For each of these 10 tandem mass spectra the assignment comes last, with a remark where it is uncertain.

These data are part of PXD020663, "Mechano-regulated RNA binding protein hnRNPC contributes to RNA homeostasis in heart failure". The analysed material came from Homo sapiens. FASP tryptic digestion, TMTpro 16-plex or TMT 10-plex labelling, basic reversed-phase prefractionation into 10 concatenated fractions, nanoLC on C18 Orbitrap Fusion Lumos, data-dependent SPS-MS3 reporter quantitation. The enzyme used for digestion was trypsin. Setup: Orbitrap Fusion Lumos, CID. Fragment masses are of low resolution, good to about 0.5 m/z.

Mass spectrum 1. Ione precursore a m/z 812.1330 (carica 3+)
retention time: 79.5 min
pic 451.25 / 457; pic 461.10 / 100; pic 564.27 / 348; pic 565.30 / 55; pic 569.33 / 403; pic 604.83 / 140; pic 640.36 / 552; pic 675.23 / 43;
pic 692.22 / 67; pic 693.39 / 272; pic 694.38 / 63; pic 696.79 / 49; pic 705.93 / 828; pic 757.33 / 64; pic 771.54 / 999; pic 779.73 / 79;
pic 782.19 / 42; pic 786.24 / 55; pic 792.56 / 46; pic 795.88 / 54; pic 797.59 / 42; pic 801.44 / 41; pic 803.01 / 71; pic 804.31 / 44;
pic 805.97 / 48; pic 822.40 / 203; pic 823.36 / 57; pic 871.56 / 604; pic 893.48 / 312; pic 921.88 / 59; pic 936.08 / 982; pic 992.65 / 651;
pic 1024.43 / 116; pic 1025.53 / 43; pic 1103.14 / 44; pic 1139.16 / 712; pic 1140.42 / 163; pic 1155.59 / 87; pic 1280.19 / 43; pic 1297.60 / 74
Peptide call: [TMTpro]-K[TMTpro]AITDAAMMAEELK[TMTpro]
Estimated probability: 99%
Also possible: none
Assigned peaks: y1 at 451.25, b3++ at 461.10, y2 at 564.27, y2 isotope at 565.30, b5++ at 569.33, b6++ or y8-H2O++ at 604.83, b7++ at 640.36, y3 at 693.39, y3 isotope at 694.38, b8++ at 705.93, y11++ at 757.33, b9++ at 771.54, y4 at 822.40, y4 isotope at 823.36, b11++ at 871.56, y5 at 893.48, b12++ at 936.08, b13++ at 992.65, y6 at 1024.43, y6 isotope at 1025.53, y7 at 1155.59, y9 at 1297.60

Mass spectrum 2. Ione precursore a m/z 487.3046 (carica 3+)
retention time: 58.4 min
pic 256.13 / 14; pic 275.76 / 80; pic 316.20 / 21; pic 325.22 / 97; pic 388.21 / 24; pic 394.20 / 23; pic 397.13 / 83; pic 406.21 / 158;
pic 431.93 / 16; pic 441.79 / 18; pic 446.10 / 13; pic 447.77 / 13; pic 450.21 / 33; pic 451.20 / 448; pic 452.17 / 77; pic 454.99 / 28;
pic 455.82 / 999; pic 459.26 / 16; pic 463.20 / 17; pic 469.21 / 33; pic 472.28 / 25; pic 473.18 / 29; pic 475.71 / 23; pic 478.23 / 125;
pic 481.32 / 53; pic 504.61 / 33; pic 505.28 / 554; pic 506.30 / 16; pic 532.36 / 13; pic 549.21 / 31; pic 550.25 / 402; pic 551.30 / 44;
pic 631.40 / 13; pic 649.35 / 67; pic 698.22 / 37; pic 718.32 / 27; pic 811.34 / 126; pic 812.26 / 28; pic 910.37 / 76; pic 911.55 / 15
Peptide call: [TMTpro]-EYTIVVK[TMTpro]
Estimated probability: 50%
Also possible: [TMTpro]-EYTLVVK[TMTpro] (prob. 50%)
Mass alone cannot separate the I and L versions.
Assigned peaks, assuming the first: y2++ at 275.76, y3++ at 325.22, b4-H2O++ at 397.13, b4++ or a1 at 406.21, y1 at 451.20, y1 isotope at 452.17, b5++ at 455.82, prec-H2O+++ at 481.32, b6++ at 505.28, y2 at 550.25, y2 isotope at 551.30, y3 at 649.35, b3 at 698.22, b4 at 811.34, b4 isotope at 812.26, b5 at 910.37, b5 isotope at 911.55

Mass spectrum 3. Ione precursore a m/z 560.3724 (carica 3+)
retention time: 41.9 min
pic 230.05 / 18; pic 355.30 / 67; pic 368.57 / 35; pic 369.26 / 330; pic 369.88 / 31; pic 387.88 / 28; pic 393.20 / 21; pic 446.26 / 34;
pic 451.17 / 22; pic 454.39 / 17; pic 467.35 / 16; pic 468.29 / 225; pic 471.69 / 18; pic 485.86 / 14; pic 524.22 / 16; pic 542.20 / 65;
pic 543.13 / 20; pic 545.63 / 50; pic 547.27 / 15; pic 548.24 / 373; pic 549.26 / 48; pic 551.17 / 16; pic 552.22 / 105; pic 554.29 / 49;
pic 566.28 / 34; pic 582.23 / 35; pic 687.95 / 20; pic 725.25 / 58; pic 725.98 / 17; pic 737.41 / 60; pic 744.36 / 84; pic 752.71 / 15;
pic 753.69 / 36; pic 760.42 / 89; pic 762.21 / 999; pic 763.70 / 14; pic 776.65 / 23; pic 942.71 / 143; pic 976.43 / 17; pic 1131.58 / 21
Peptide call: [TMTpro]-K[TMTpro]PTPVPK[TMTpro]
Estimated probability: 85%
Also possible: none
Assigned peaks: b1++ at 369.26, y1 at 451.17, b3++ at 468.29, y2 at 548.24, y2 isotope at 549.26, prec-H2O+++ at 554.29, b5++ at 566.28, b1 at 737.41, y4 at 744.36, b5 at 1131.58

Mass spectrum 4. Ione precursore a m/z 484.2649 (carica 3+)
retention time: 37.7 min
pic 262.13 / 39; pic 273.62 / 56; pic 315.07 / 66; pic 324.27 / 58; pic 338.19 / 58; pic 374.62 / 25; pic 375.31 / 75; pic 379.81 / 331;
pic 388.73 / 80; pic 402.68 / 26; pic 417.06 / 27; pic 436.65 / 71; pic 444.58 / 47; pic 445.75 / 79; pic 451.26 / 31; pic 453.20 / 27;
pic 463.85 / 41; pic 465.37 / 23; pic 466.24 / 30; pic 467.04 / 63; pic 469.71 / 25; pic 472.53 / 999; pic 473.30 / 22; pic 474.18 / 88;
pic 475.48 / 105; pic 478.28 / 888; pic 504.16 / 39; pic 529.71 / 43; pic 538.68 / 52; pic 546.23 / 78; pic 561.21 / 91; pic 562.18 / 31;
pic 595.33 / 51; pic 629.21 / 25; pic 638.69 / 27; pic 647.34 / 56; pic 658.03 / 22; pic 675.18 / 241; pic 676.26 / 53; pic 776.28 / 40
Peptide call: [TMTpro]-LQTENGELSR
Estimated probability: 99%
Also possible: none
Assigned peaks: y2 at 262.13, y6++ at 338.19, b4++ at 388.73, y7++ at 402.68, y8++ at 453.20, b6++ at 474.18, prec-H2O+++ at 478.28, y4 at 504.16, b2 at 546.23, y5 at 561.21, y5 isotope at 562.18, b3 at 647.34, y6 at 675.18, y6 isotope at 676.26, b4 at 776.28

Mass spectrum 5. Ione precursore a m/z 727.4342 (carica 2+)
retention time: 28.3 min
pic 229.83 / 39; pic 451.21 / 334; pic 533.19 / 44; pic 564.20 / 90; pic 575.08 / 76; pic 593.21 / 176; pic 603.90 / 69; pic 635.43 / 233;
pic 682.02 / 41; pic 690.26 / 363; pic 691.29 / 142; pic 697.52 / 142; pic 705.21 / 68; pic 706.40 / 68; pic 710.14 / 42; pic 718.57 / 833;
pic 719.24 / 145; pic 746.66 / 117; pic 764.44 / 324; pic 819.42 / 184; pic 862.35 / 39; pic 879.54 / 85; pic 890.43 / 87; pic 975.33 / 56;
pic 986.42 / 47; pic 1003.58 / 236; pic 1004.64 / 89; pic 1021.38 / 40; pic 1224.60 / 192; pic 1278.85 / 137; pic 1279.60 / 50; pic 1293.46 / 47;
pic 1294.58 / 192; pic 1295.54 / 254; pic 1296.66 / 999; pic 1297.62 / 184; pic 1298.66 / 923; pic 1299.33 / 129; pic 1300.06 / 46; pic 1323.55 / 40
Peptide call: [TMTpro]-NRDEAIK[TMTpro]
Estimated probability: 98%
Also possible: none
Assigned peaks: y1 at 451.21, y2 at 564.20, b2 at 575.08, y3 at 635.43, b3 at 690.26, b3 isotope at 691.29, prec-H2O++ at 718.57, prec-NH3++ at 719.24, y4 at 764.44, b4 at 819.42, y5 at 879.54, b5 at 890.43, b6-NH3 at 986.42, b6 at 1003.58, b6 isotope at 1004.64

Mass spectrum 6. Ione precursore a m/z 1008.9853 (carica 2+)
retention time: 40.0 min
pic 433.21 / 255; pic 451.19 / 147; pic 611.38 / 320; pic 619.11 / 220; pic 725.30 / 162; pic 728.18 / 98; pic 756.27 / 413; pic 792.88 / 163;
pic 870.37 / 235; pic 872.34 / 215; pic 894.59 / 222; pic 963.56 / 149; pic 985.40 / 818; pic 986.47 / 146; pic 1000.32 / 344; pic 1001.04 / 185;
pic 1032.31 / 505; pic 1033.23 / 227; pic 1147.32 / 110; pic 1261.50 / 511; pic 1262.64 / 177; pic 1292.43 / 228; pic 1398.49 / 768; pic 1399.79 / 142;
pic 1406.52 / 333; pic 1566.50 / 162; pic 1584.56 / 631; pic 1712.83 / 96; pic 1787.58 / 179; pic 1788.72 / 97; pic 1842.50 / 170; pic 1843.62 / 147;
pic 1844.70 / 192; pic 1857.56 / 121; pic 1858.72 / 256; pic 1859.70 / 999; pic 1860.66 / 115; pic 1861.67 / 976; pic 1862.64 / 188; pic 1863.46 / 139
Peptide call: [TMTpro]-QWHNDC[Carbamidomethyl]FNC[Carbamidomethyl]K[TMTpro]
Estimated probability: 99%
Also possible: none
Assigned peaks: b1 at 433.21, y1 at 451.19, y2 at 611.38, b2 at 619.11, y3 at 725.30, a3 at 728.18, b3 at 756.27, y9++ at 792.88, b4 at 870.37, y4 at 872.34, b5 at 985.40, b5 isotope at 986.47, y5 at 1032.31, y5 isotope at 1033.23, y6 at 1147.32, y7 at 1261.50, y7 isotope at 1262.64, b7 at 1292.43, y8 at 1398.49, b8 at 1406.52, b9 at 1566.50, y9 at 1584.56

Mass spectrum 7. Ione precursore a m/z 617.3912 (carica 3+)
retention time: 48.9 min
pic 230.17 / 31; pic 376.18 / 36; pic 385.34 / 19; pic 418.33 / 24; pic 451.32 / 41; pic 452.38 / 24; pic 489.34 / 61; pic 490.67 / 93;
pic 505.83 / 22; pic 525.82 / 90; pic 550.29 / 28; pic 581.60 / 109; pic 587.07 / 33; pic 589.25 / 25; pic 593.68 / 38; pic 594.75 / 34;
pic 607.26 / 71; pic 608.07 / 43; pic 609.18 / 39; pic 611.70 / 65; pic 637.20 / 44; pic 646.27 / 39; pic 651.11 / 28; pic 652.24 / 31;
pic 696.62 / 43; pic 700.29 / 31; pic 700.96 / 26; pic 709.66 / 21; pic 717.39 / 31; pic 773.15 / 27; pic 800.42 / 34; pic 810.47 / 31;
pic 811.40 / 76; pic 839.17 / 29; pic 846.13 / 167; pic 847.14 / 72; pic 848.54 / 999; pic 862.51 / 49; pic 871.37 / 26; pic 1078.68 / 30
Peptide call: [TMTpro]-LK[TMTpro]EAYSVK[TMTpro]
Estimated probability: 99%
Also possible: none
Assigned peaks: b1 at 418.33, y1 at 451.32, b3++ at 490.67, b4++ at 525.82, y2 at 550.29, b5++ at 607.26, b6++ at 651.11, b7++ at 700.29, y4 at 800.42, y5 at 871.37

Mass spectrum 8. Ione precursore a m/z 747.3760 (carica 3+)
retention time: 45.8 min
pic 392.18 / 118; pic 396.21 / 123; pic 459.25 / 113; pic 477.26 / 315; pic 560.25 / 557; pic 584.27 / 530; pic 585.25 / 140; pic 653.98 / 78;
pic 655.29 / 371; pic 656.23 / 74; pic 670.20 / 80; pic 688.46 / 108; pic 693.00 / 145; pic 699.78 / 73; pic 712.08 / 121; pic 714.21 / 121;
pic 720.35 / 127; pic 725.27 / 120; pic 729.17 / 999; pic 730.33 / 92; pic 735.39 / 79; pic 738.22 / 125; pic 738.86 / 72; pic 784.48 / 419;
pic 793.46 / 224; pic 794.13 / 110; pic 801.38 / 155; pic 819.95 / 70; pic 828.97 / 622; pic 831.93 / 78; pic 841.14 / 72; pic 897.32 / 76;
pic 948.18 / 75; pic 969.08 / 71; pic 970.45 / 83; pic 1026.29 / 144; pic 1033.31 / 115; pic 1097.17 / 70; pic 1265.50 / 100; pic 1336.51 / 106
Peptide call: [TMTpro]-SPAPGSPDEEGGAEAPAAGIR
Estimated probability: 90%
Also possible: none
Assigned peaks: b1 at 392.18, b3 at 560.25, y6 at 584.27, y6 isotope at 585.25, y7 at 655.29, y7 isotope at 656.23, b5 at 714.21, y15++ at 720.35, b13++ at 729.17, y8 or b14-H2O++ at 784.48, b14++ at 793.46, b6 at 801.38, b15-H2O++ at 819.95, b15++ at 828.97, y18-H2O++ at 831.93, y18++ at 841.14, b20++ at 1033.31

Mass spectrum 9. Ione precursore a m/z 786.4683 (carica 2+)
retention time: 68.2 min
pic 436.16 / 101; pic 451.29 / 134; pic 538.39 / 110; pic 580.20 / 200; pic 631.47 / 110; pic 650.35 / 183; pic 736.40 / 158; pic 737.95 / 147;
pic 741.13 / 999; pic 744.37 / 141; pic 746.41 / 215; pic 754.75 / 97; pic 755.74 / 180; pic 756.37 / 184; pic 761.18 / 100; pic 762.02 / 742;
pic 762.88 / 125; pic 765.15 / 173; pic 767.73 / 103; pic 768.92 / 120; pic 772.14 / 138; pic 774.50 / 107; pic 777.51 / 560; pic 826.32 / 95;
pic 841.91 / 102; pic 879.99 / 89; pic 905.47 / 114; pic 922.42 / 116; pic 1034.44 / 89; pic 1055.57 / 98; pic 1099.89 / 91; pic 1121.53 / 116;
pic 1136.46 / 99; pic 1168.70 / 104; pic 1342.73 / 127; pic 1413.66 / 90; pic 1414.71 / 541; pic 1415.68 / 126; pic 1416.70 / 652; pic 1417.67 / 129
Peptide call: [TMTpro]-MTIAALESK[TMTpro]
Estimated probability: 95%
Also possible: none
Assigned peaks: b1 at 436.16, y1 at 451.29, y2 at 538.39, b3 at 650.35, b5-H2O at 774.50, prec-H2O++ at 777.51, b6 at 905.47, y6 at 922.42, b7 at 1034.44, b8 at 1121.53

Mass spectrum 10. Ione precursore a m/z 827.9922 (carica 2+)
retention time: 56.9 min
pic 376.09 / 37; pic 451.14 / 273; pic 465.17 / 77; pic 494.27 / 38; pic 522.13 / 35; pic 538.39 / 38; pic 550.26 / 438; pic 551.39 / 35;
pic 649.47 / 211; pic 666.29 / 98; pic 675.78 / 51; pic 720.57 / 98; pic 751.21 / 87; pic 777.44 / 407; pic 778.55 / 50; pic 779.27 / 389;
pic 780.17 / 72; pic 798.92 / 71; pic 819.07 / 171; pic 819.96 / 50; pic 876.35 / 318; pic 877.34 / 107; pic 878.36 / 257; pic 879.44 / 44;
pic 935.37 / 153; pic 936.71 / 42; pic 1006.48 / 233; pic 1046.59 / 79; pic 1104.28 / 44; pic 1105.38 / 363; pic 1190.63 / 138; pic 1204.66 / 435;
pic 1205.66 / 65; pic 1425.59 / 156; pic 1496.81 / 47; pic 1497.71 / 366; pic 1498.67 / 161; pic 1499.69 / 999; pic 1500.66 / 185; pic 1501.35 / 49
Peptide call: [TMTpro]-C[Carbamidomethyl]GSGIVGAVVK[TMTpro]
Estimated probability: 99%
Also possible: none
Assigned peaks: y1 at 451.14, b1 at 465.17, a2 at 494.27, b2 at 522.13, y2 at 550.26, y2 isotope at 551.39, y3 at 649.47, b4 at 666.29, y4 at 720.57, a5 at 751.21, y5 at 777.44, y5 isotope at 778.55, b5 at 779.27, b5 isotope at 780.17, prec-H2O++ at 819.07, y6 at 876.35, y6 isotope at 877.34, b6 at 878.36, b6 isotope at 879.44, b7 at 935.37, b8 at 1006.48, y8 at 1046.59, b9 at 1105.38, y10 at 1190.63, b10 at 1204.66, b10 isotope at 1205.66